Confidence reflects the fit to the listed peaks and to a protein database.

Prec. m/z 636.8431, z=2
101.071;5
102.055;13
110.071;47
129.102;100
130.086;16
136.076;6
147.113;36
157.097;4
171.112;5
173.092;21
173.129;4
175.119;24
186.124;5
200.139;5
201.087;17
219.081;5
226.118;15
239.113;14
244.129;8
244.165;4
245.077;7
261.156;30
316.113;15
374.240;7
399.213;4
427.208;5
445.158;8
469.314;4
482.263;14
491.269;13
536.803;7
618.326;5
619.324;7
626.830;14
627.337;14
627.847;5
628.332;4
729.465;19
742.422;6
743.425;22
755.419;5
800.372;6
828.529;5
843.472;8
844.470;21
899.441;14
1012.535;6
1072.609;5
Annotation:
y1: 147.113
y2: 261.156
y3: 374.240
y6: 729.465
y7: 828.529
y9: 1072.609
y9^2: 536.803
b2: 201.087
b3: 316.113
b4: 445.158
b7: 800.372
b8: 899.441
b9: 1012.535
y1-18: 129.102
y1-17: 130.086
y2-17: 244.129
a2: 173.092
prec-18^2: 627.847
prec-17^2: 628.332
internal-KQVI: 469.314
immonium Q: 101.071
immonium E: 102.055
First choice: AEDEVKQVINK
Estimated probability: 99%
Modified residues: none
Theoretical neutral mass: 1271.6721 Da
Error: -0.4 ppm
Backbone bonds with an ion: 8 of 10
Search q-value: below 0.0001
Source protein: Uncharacterized protein (100119722, A0A7M7G8H0)
Position in protein: 654-664
Organism: Nasonia vitripennis
Residues whose order the peaks leave open: A1-E2, K6-Q7

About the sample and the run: Sample from Nasonia vitripennis. Tissues crushed in liquid nitrogen, lysed in PBS with 0.1% SDS and protease inhibitors; 15 µg short-run SDS-PAGE, single band in-gel reduced, alkylated, trypsin-digested; label-free nanoLC-MS/MS on Q Exactive HF. Proteins were subjected to digestion with trypsin. Data were collected on Q Exactive HF.